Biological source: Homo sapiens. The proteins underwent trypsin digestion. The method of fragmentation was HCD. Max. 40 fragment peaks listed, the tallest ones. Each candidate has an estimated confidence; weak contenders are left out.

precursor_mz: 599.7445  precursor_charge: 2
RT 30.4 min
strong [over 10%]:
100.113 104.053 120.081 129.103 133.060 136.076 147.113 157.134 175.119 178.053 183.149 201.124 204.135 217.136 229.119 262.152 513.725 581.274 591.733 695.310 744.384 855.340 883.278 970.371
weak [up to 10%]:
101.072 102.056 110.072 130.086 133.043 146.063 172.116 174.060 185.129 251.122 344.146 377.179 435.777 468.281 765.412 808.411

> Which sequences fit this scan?
DLDC(cam)NGFDSR
Reliability: high
Could also be: nothing close

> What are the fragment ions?
120.081: immonium F | 133.043: immonium C(cam) | 175.119: y1 | 201.124: a2 | 229.119: b2 | 262.152: y2 | 344.146: b3 | 377.179: y3 | 581.274: y5 | 695.310: y6 | 855.340: y7 | 970.371: y8

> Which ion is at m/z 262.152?
m/z 262.152 is due to y2, that is, the last 2 residues (SR), charge 1+.

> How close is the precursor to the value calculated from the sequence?
The m/z calculates to 599.7433, so the error is +2.0 ppm.

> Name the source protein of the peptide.
Zinc finger protein 16 (ZNF16, P17020), residues 152 to 161.

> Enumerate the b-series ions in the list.
b2 and b3.